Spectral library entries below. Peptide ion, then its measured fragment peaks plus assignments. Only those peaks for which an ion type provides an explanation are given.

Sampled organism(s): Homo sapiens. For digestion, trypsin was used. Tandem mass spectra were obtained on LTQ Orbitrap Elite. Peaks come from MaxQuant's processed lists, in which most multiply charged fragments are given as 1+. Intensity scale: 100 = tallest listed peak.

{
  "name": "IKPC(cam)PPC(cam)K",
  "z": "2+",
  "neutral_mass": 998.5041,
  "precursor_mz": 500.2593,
  "ions": [[129.102,98,"y(1)-18"],[147.113,2,"y(1)"],[225.160,1,"b(2)-17"],[230.095,3,"int. PC(cam)-28"],[242.186,7,"b(2)"],[258.091,8,"int. PC(cam)"],[355.145,2,"int. PC(cam)P"],[404.199,2,"y(3)"],[483.240,3,"y(4)-18"],[661.276,4,"y(5)"],[758.332,100,"y(6)"],[886.427,14,"y(7)"]]
}
Estimated confidence: confident, 99%

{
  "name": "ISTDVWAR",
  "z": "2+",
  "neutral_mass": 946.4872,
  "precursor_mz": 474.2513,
  "ions": [[173.128,35,"a(2)"],[175.119,20,"y(1)"],[201.124,24,"b(2)"],[365.188,8,"y(6)-18^2+"],[432.238,25,"y(3)"],[531.302,29,"y(4)"],[646.337,19,"y(5)"],[747.383,51,"y(6)"],[834.409,100,"y(7)"]]
}
Estimated confidence: confident, 99%